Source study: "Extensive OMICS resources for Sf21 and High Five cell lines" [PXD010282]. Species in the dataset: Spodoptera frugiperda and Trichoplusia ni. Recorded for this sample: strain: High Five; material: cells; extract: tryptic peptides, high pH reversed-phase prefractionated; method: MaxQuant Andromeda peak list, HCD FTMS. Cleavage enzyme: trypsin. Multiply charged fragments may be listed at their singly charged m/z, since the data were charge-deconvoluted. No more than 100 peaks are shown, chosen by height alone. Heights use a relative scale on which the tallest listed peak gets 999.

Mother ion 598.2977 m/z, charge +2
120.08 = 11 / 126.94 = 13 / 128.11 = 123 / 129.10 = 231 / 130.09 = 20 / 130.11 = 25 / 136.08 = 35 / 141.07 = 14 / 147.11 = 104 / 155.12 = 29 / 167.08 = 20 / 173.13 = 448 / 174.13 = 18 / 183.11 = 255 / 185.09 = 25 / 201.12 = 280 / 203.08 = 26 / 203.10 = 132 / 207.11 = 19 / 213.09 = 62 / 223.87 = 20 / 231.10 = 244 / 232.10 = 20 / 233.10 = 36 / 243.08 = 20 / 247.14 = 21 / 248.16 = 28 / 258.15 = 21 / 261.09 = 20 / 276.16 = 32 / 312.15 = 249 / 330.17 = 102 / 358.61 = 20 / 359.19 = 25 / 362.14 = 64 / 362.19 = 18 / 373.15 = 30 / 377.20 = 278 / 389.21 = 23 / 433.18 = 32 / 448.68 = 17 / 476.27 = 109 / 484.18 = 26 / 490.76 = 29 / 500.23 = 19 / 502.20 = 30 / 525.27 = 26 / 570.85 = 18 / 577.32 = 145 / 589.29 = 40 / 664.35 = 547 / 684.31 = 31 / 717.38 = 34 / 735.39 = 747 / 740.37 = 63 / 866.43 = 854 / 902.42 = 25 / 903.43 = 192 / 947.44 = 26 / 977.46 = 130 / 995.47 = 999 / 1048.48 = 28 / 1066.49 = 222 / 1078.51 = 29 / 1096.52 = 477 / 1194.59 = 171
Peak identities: 147.11 is y1 +K, 276.16 is y2 +E, 377.20 is y3 +T, 476.27 is y4 +V, 577.32 is y5 +T, 664.35 is y6 +S, 735.39 is y7 +A, 866.43 is y8 +M, 995.47 is y9 +E, 1096.52 is y10 +T, 201.12 is b2 +VT, 330.17 is b3 +E, 129.10 is y1-H2O, 130.09 is y1-NH3, 258.15 is y2-H2O, 359.19 is y3-H2O, 717.38 is y7-H2O, 977.46 is y9-H2O, 1078.51 is y10-H2O, 183.11 is b2-H2O, 312.15 is b3-H2O, 173.13 is a2, 589.29 is prec-H2O 2+, 203.08 is int MA, 203.10 is int TE-CO, 213.09 is int TE-H2O, 231.10 is int TE, 233.10 is int EM-CO, 243.08 is int EM-H2O, 261.09 is int EM, 362.14 is int TEM, 389.21 is int STVT, 433.18 is int TEMA, 130.11 is y1-H2O 13C, 174.13 is a2 13C, 232.10 is int TE 13C
Interpretation: VTEMASTVTEK - 0.99
Mods: none | Calculated mass: 1194.5802 Da | Precursor mass error: +0.5 ppm | Observed mass: 1194.581 Da | Order taken from the database: none